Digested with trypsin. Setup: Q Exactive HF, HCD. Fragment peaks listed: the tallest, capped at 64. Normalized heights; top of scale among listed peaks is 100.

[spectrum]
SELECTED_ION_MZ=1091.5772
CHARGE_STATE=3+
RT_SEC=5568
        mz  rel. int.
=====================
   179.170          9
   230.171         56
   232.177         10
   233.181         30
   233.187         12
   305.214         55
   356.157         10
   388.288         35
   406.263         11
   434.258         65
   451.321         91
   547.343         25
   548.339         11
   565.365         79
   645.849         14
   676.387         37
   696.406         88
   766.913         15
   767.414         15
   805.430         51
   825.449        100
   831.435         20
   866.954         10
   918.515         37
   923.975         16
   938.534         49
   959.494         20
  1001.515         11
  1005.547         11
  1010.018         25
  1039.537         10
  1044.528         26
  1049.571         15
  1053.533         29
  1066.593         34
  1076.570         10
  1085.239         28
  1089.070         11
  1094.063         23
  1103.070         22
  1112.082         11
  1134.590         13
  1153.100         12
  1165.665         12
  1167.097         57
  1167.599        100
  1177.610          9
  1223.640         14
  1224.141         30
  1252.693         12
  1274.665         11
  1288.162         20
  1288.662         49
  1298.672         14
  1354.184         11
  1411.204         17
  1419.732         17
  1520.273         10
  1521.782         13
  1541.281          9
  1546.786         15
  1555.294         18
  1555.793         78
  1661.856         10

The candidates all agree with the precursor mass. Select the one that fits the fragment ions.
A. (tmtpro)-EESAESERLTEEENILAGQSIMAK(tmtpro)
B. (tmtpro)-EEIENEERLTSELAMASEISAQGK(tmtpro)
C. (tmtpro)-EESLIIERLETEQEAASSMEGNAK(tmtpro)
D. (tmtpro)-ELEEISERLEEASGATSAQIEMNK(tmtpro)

Option D. Matched b and y ions: 2 for A, 5 for B, 2 for C and 18 for D.

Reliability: high, 90%
Explained peaks: 305.214 (tag ion), 406.263 (a1), 434.258 (b1), 451.321 (y1), 547.343 (b2), 548.339 (y2-NH3), 565.365 (y2), 645.849 (b8++), 676.387 (b3), 696.406 (y3), 766.913 (b10++), 767.414 (b10++ isotope), 805.430 (b4), 825.449 (y4), 831.435 (b11++), 866.954 (b12++), 918.515 (b5), 938.534 (y5), 1005.547 (b6), 1049.571 (y6-NH3), 1066.593 (y6), 1134.590 (b7), 1661.856 (b11)